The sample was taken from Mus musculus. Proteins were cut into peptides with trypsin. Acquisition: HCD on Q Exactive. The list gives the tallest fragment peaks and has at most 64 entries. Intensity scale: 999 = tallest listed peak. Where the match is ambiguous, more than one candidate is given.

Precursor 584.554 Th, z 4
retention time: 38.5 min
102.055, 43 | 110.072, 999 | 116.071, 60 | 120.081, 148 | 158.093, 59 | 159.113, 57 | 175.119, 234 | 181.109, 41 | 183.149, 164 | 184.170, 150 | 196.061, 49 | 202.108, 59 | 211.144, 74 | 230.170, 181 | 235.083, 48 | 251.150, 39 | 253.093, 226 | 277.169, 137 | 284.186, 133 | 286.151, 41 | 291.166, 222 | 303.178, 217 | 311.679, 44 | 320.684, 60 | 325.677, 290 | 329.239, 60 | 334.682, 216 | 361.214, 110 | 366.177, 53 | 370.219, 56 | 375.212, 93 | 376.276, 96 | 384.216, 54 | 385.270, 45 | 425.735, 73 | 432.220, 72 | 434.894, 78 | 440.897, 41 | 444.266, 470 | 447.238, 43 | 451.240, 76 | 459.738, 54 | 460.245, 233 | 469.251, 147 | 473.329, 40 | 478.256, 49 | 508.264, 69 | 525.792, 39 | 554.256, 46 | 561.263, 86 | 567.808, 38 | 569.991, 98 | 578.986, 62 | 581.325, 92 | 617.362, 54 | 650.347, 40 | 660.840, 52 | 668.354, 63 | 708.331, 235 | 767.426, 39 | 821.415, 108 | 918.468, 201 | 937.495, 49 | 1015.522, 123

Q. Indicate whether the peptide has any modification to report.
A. Yes, specifically a TMT 6/10/11-plex tag on the N-terminus.

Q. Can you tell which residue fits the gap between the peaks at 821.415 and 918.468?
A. The gap amounts to 97.053; the matching residue is proline (P) at residue mass 97.053.

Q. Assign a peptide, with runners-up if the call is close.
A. [TMT6plex]-VDHSVTSLHDPPLFEEQR
Estimated probability: 0.99

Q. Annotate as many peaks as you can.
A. 175.119 -> y1; 303.178 -> y2; 432.220 -> y3; 561.263 -> y4; 708.331 -> y5; 821.415 -> y6; 918.468 -> y7; 459.738 -> y7++; 1015.522 -> y8; 508.264 -> y8++; 329.239 -> b1; 444.266 -> b2; 581.325 -> b3; 291.166 -> b3++; 668.354 -> b4; 334.682 -> b4++; 767.426 -> b5; 384.216 -> b5++; 478.256 -> b7++; 660.840 -> b10++; 440.897 -> b10+++; 158.093 -> y1-NH3; 286.151 -> y2-NH3; 650.347 -> b4-H2O; 325.677 -> b4-H2O++; 375.212 -> b5-H2O++; 425.735 -> b6-H2O++; 937.495 -> b7-H2O; 469.251 -> b7-H2O++; 525.792 -> b8-H2O++; 183.149 -> internal-PL-CO; 211.144 -> internal-PL; 251.150 -> internal-LH; 253.093 -> internal-DH; 366.177 -> internal-LHD; 102.055 -> E immonium; 110.072 -> H immonium; 120.081 -> F immonium; 230.170 -> intact tag

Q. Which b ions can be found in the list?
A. b1, b2, b3, b4, b5, b7 and b10.